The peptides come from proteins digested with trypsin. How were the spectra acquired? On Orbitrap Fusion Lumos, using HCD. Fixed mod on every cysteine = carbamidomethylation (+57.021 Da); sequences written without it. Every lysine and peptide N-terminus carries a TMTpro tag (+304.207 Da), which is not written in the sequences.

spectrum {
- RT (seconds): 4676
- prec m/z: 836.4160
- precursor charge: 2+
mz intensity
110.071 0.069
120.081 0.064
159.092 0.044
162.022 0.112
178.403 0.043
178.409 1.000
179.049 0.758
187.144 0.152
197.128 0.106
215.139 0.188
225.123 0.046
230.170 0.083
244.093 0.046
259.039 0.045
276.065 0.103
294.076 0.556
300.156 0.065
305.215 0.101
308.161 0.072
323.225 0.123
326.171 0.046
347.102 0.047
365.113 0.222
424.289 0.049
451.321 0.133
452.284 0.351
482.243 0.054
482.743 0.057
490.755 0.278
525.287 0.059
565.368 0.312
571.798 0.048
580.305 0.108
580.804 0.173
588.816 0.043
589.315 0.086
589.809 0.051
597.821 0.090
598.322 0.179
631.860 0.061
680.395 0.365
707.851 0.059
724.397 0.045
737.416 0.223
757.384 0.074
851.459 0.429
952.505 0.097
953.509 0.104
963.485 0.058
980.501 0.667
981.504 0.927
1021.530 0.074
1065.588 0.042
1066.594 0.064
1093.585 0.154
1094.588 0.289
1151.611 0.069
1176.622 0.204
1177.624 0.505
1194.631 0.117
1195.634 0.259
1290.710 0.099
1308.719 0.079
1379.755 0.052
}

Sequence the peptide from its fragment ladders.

The uncharged mass of the precursor at m/z 836.4160 (2+) is 1670.817 Da.

y ladder, read from the C-terminal end, beginning with water plus a proton (19.018):
y1 179.049: +160.031 = C(+57.02)
y2 294.076: +115.027 = D
y3 365.113: +71.037 = A
MH+ exceeds the last y ion by 1306.71, corresponding to a stretch of undetermined residues

Start at 1.007 (a proton) and follow the b series from the N-terminus:
b1 452.284: +451.277 = F with the terminal +304.21
b2 565.368: +113.084 = L/I
b3 680.395: +115.027 = D
b4 737.416: +57.021 = G
b5 851.459: +114.043 = N
b6 980.501: +129.042 = E
b7 1093.585: +113.084 = L/I
b8 1194.631: +101.046 = T

Between the cleavages of b 1194.631 and y 365.113, by the precursor mass: 113.09 = L/I

Calculated mass 1670.815 Da; matched peptide FLDGNELTLADC. Note that the steps do not separate L from I.

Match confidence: confident
Ions assigned:
m/z 120.081: imm F
m/z 179.049: y1+
m/z 187.144: int. LT-CO
m/z 197.128: int. LT-H2O
m/z 215.139: int. LT
m/z 244.093: int. NE
m/z 276.065: y2-H2O+
m/z 294.076: y2+
m/z 300.156: int. LAD
m/z 305.215: whole tag
m/z 347.102: y3-H2O+
m/z 365.113: y3+
m/z 424.289: a1+
m/z 452.284: b1+
m/z 565.368: b2+
m/z 680.395: b3+
m/z 737.416: b4+
m/z 851.459: b5+
m/z 952.505: a6+
m/z 953.509: a6+ isotope
m/z 980.501: b6+
m/z 1065.588: a7+
m/z 1093.585: b7+
m/z 1176.622: b8-H2O+
m/z 1194.631: b8+